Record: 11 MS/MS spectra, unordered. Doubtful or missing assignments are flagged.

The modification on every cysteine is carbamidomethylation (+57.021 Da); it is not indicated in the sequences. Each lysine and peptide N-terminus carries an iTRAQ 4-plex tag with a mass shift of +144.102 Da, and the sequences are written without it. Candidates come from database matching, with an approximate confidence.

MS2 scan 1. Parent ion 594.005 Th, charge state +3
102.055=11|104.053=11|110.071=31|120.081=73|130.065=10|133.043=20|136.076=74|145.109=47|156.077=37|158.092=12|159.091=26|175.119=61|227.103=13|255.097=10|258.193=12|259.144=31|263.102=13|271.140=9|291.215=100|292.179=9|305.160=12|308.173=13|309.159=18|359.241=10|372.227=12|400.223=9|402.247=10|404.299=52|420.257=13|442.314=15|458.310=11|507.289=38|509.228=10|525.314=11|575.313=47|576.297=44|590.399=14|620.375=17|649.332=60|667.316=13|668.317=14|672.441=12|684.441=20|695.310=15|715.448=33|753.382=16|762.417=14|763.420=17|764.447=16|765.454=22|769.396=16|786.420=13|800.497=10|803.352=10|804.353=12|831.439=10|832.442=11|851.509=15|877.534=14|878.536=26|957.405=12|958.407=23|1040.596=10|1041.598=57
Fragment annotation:
imm F 120.081
y1 175.119
tag ion 145.109
imm H 110.071
b5 684.441
imm C(cam) 133.043
y6 753.382
b3 442.314
b1 258.193
y1-17 158.092
imm E 102.055
Ranked matches: {"LALLEPVFPIACHR": "moderate", "ITTAIRETESIEK with an M+1 precursor": "very weak"}
Another sequence also explains some of the peaks.

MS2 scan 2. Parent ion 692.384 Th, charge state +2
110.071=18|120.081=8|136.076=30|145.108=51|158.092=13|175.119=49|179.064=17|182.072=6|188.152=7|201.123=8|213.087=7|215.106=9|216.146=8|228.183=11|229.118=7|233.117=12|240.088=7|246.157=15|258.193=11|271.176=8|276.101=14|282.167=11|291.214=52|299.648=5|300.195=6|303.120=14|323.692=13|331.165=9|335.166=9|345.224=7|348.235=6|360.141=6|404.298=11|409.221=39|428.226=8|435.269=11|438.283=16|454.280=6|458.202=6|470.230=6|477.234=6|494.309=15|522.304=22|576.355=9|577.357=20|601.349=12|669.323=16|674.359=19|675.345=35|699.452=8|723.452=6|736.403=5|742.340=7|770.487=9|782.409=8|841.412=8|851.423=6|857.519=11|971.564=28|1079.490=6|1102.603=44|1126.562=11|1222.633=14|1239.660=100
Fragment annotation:
tag ion 145.108
y1 175.119
y11 1102.603
y10 971.564
imm H 110.071
y1-17 158.092
y9 857.519
b1 282.167
y8 770.487
y7 699.452
b7 841.412
y2-17 271.176
b6 742.340
Ranked matches: {"HMNSAGVLAALR": "very strong"}
Intensity explained: 27%
Bond coverage: 8 of 11
Source protein: 3'(2'),5'-bisphosphate nucleotidase 1 (Bpnt1, Q9Z0S1)

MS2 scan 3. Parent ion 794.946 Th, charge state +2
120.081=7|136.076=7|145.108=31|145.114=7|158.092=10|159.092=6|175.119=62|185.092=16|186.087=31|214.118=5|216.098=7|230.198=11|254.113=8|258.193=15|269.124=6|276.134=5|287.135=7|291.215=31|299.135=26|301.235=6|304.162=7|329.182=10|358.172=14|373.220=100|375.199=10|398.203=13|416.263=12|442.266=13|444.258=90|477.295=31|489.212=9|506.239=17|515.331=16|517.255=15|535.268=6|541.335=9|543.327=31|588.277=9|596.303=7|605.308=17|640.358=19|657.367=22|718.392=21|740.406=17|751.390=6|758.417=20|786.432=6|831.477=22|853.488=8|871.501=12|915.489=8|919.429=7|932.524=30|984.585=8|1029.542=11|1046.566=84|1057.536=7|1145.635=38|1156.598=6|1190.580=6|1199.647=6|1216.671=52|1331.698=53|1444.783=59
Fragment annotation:
b2 373.220
b3 444.258
y9 1046.566
y1 175.119
y12 1331.698
y11 1216.671
y10 1145.635
b4 543.327
tag ion 145.108
y8 932.524
y7 831.477
b5 657.367
y6 718.392
b6 758.417
b6-18 740.406
y5 605.308
y4 506.239
a4 515.331
b1 258.193
y3-17 358.172
NTLL internal 442.266
b7 871.501
a3 416.263
y9-17 1029.542
a1 230.198
NTL internal 329.182
y3 375.199
y1-17 158.092
y5-17 588.277
y4-17 489.212
b8 984.585
y8-17 915.489
b7-18 853.488
y2-17 287.135
y2 304.162
NT internal 216.098
y11-17 1199.647
p-17^2+ 786.432
VN internal 214.118
Ranked matches: {"LDAVNTLLVMAER": "very strong"}
Intensity explained: 73%
Bond coverage: 12 of 12
Source protein: Myoferlin (Myof, Q69ZN7)

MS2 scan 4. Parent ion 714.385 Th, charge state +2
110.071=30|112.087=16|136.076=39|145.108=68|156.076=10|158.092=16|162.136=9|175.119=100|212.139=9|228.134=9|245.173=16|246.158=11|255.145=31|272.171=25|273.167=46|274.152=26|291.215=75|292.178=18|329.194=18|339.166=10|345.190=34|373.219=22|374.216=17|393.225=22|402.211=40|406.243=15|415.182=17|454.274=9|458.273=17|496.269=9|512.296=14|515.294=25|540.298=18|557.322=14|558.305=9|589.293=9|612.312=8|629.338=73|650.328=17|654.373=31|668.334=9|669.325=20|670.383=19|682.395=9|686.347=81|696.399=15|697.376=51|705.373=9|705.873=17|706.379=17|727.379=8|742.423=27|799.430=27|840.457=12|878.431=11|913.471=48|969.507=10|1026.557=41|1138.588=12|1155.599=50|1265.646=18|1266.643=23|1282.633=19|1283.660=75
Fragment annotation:
y1 175.119
y6 686.347
b4 629.338
tag ion 145.108
y10 1155.599
y8 913.471
b1 273.167
y9 1026.557
b2 402.211
y2-17 255.145
b5 742.423
y7 799.430
y2 272.171
b3 515.294
y3 373.219
y6-17 669.325
PSET internal 415.182
p-17^2+ isotope 706.379
a2 374.216
p-17^2+ 705.873
a1 245.173
imm R-17 112.087
y1-17 158.092
b9-18 1138.588
y6-18 668.334
y5 589.293
p-18^2+ 705.373
LN internal 228.134
b4-17 612.312
Ranked matches: {"QELNLPSETPR": "very strong"}
Intensity explained: 55%
Bond coverage: 9 of 10
Source protein: Chitotriosidase-1 (Chit1, Q9D7Q1)

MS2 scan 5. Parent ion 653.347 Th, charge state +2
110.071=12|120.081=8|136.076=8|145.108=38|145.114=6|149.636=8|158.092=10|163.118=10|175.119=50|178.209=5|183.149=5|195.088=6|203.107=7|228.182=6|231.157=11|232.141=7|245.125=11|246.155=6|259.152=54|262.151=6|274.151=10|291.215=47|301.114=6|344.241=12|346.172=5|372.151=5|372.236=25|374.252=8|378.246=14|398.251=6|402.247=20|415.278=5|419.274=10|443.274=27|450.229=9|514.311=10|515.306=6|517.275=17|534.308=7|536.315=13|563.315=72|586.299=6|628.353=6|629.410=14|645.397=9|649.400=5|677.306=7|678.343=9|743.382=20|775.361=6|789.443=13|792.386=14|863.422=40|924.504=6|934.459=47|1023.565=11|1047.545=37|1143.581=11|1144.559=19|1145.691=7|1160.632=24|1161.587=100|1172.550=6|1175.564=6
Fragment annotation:
y5 563.315
b1 259.152
y1 175.119
y9 934.459
y8 863.422
tag ion 145.108
y10 1047.545
b3 443.274
b2 372.236
b6 743.382
y7 792.386
a2 344.241
a1 231.157
y2-17 245.125
b4 514.311
y1-17 158.092
y4 450.229
y6 678.343
y2 262.151
y7-17 775.361
AND internal 301.114
b5 628.353
a3 415.278
y3-17 346.172
AAND internal 372.151
Ranked matches: {"NLAANDLSTSR": "very strong"}
Intensity explained: 52%
Bond coverage: 9 of 10
Source protein: 5-cytosine rRNA methyltransferase NSUN4 (Nsun4, Q9CZ57)

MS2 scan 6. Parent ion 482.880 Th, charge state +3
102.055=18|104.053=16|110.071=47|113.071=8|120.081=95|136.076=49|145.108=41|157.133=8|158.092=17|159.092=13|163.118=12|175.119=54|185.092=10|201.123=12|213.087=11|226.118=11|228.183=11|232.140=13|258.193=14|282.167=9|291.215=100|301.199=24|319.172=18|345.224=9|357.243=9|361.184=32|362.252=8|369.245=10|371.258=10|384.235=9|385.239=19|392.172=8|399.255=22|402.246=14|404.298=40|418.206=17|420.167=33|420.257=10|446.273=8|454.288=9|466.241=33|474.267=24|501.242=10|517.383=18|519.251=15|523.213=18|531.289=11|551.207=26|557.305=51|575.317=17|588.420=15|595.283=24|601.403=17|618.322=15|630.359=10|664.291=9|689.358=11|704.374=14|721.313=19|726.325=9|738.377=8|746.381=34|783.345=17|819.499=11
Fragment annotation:
imm F 120.081
y1 175.119
tag ion 145.108
b2 420.167
y4 466.241
b3 551.207
y5 595.283
b5 721.313
imm E 102.055
a3 523.213
y3 319.172
y7 783.345
y1-17 158.092
imm M 104.053
y2 232.140
y6 726.325
b4 664.291
y7^2+ 392.172
Ranked matches: {"DCMLGMEFSGR": "very strong"}
Intensity explained: 36%
Bond coverage: 9 of 10
Source protein: Fatty acid synthase (Fasn, P19096)

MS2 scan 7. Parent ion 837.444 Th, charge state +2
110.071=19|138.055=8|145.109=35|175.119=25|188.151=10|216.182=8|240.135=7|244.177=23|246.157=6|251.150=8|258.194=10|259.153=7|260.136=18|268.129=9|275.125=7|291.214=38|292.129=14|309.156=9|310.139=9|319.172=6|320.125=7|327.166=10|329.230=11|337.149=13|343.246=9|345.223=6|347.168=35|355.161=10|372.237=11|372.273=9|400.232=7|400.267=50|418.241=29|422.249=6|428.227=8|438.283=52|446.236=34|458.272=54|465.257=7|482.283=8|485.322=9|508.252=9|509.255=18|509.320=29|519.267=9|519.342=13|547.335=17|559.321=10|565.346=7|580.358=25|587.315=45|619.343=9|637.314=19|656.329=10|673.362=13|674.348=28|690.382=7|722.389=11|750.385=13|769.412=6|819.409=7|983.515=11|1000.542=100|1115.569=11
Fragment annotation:
y9 1000.542
b2 347.168
tag ion 145.109
b3 446.236
a3 418.241
b5 674.348
y1 175.119
imm H 110.071
b1 260.136
b13^2+ 750.385
y10 1115.569
y9-17 983.515
PNVAHH internal 656.329
b4 559.321
PNVAH internal 519.267
y5 619.343
b3-18 428.227
y4 482.283
y4-17 465.257
y6 690.382
a2 319.172
y3 345.223
Ranked matches: {"DSVLDPNVAHHLGR": "very strong"}
Intensity explained: 40%
Bond coverage: 10 of 13
Source protein: Tektin-like protein 1 (Tektl1, Q9D4K7)

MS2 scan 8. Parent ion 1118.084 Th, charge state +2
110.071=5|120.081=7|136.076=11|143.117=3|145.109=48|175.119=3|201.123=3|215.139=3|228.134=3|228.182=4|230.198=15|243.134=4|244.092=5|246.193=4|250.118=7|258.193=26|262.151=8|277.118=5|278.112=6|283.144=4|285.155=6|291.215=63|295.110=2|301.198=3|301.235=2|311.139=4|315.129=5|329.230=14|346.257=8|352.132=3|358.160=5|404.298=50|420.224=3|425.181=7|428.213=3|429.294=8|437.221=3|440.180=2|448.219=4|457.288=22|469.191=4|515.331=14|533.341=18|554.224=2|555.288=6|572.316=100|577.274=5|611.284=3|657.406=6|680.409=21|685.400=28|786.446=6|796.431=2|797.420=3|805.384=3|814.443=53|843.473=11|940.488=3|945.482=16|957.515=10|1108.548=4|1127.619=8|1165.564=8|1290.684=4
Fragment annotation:
b4 572.316
y1 291.215
b6 814.443
y2 404.298
tag ion 145.109
b5 685.400
b1 258.193
b3 457.288
y4 680.409
y3 533.341
b7 945.482
a1 230.198
y3-18 515.331
b2 329.230
imm Y 136.076
y5 843.473
y6 957.515
b9 1165.564
a3 429.294
y8 1127.619
imm F 120.081
NY-28 internal 250.118
NYF internal 425.181
a6 786.446
a5 657.406
GIN internal 285.155
NY internal 278.112
b4-17 555.288
AQD internal 315.129
FE internal 277.118
DLE internal 358.160
QD internal 244.092
y9 1290.684
YGIN internal 448.219
LE internal 243.134
b8 1108.548
YF-28 internal 283.144
YF internal 311.139
b6-17 797.420
MYG internal 352.132
IN internal 228.134
y6-17 940.488
AQDL internal 428.213
LE-28 internal 215.139
NYFE internal 554.224
a2 301.235
b6-18 796.431
MY internal 295.110
YFE internal 440.180
Ranked matches: {"IAQDLEMYGINYFEIK": "very strong"}
Intensity explained: 92%
Bond coverage: 15 of 15
Source protein: Ezrin (Ezr, P26040)

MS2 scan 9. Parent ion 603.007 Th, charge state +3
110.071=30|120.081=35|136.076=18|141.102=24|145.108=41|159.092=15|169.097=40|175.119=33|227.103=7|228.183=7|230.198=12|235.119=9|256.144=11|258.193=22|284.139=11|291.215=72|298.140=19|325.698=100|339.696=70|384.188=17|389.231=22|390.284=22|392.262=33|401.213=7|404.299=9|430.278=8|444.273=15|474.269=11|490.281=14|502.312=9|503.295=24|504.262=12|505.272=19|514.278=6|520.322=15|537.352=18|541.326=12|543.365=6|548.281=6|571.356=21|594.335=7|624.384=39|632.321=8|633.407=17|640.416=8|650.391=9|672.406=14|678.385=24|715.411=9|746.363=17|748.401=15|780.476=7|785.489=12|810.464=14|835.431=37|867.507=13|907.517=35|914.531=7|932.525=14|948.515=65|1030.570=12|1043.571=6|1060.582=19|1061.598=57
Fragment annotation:
y1 291.215
b4^2+ 339.696
tag ion 145.108
imm F 120.081
y2 392.262
imm H 110.071
b4 678.385
y3-17 503.295
b5^2+ 389.231
b1 258.193
b7-18^2+ 505.272
imm Y 136.076
y4 633.407
b2 444.273
imm W 159.092
y3 520.322
y6 867.507
y7 1030.570
a1 230.198
b3 541.326
y3-18 502.312
a4 650.391
y5 780.476
b7^2+ 514.278
Ranked matches: {"IWPHVYSFLQTK": "very strong"}
Intensity explained: 41%
Bond coverage: 11 of 11
Source protein: GTP:AMP phosphotransferase AK3, mitochondrial (Ak3, Q9WTP7)

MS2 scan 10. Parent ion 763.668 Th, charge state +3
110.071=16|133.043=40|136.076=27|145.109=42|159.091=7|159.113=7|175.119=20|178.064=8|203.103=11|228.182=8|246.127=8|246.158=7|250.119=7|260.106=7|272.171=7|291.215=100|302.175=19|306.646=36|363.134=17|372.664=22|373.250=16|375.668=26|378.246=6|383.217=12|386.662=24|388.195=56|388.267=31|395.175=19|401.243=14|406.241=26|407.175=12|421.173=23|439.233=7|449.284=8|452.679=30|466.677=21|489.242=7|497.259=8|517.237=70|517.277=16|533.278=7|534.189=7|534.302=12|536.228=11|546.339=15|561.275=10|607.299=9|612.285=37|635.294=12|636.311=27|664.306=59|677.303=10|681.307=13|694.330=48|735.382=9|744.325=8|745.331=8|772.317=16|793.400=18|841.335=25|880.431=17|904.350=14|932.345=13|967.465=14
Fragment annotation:
y1 291.215
y5-18^2+ 388.195
y4 694.330
tag ion 145.109
imm C(cam) 133.043
b4 612.285
b4^2+ 306.646
imm Y 136.076
y2 406.241
b5^2+ 386.662
b6^2+ 466.677
y5 793.400
y6 880.431
b5 772.317
y3-17 517.277
imm H 110.071
a6 904.350
y7 967.465
b6 932.345
b2 383.217
y3 534.302
y4-17 677.303
b3 497.259
a5 744.325
b1 246.158
VC internal 260.106
Ranked matches: {"THNDCCINYSSVCQDK": "very strong"}
Intensity explained: 51%
Bond coverage: 13 of 15
Source protein: Ectonucleotide pyrophosphatase/phosphodiesterase family member 1 (Enpp1, P06802)

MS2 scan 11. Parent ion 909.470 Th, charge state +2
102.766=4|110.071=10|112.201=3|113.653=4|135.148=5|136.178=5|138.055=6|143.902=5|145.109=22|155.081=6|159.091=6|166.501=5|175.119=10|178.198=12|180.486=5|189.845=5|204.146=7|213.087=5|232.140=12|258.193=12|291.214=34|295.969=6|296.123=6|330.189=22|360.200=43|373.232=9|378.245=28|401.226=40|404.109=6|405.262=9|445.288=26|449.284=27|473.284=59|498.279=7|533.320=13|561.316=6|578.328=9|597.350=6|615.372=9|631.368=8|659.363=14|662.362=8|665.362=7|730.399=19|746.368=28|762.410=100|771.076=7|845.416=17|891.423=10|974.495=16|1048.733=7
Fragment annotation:
y6 762.410
b3 473.284
b2 360.200
y1 291.214
y2 378.245
y3 449.284
a3 445.288
tag ion 145.109
b5 730.399
y8 974.495
b4 659.363
b1 232.140
y4 578.328
a4 631.368
a1 204.146
y5 665.362
imm W 159.091
PD internal 213.087
Ranked matches: {"SQLWANPDPSEASK": "very strong"}
Intensity explained: 58%
Bond coverage: 12 of 13
Source protein: Spermatogenesis associated 31 subfamily D, member 1D (Spata31d1d, E9Q5W2)

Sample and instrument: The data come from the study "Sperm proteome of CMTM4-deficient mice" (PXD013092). Sample organism: Mus musculus. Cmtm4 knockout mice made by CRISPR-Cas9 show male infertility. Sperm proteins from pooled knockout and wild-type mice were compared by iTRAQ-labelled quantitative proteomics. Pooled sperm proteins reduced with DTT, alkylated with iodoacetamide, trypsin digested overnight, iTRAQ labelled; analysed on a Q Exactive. Sample details: material: sperm; itraq mix: Cmtm4 knockout and wild type. Proteins were cut into peptides with trypsin. Acquired on Q Exactive.